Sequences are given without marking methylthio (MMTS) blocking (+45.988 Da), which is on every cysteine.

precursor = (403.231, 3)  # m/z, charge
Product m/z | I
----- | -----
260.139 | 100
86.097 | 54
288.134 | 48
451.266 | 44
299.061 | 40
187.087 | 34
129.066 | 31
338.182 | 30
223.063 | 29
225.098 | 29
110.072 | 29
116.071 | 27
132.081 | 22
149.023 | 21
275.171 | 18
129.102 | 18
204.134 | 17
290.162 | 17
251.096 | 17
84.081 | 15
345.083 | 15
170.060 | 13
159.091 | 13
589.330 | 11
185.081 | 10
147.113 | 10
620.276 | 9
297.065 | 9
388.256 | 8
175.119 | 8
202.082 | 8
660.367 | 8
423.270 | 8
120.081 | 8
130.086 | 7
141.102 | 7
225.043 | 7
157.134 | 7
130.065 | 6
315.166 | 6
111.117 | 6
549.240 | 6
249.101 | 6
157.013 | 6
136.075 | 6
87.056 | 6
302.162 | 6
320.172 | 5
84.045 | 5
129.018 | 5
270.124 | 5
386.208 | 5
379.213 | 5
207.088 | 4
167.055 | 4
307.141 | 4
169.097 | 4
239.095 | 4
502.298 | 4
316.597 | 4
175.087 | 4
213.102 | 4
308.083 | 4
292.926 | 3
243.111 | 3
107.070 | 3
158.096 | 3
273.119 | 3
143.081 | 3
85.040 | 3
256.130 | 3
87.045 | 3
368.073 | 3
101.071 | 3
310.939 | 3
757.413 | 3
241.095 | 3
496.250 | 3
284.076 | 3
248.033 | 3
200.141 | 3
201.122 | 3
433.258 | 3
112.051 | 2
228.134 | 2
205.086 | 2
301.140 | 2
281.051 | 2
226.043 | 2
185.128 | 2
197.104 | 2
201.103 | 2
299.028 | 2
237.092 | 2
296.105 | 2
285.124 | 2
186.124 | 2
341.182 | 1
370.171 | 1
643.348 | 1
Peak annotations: 147.113 [y1 +K], 204.134 [y2 +G], 275.171 [y3 +A], 388.256 [y4 +L], 502.298 [y5 +N], 589.330 [y6 +S], 660.367 [y7 +A], 757.413 [y8 +P], 379.213 [y8²⁺], 225.098 [b2 +HS], 338.182 [b3 +L], 451.266 [b4 +L], 129.102 [y1-H2O], 130.086 [y1-NH3], 186.124 [y2-H2O], 207.088 [b2-H2O], 320.172 [b3-H2O], 433.258 [b4-H2O], 197.104 [a2], 423.270 [a4], 256.130 [internal-PAS], 273.119 [internal-ASN], 315.166 [internal-SNL], 370.171 [internal-PASN], 84.081 [immonium K-NH3], 86.097 [immonium L/I], 87.056 [immonium N], 110.072 [immonium H]
Sequences that fit: {"HSLLPASNLAGK": "very strong"}
Calculated mass: 1206.6721 Da
Bonds covered: 10 of 11
Peptide ends: one end was not made by the enzyme

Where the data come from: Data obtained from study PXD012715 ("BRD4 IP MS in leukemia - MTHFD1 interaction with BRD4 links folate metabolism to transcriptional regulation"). Organism of origin: Homo sapiens. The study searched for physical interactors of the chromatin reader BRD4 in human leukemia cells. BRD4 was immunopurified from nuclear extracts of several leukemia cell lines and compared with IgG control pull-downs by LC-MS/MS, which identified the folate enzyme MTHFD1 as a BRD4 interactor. Recorded for this sample: material: nuclear extract of leukemia cells; extract: BRD4 immunopurification, on-bead digest. Digestion: trypsin. Instrument: Q Exactive; fragmentation: HCD.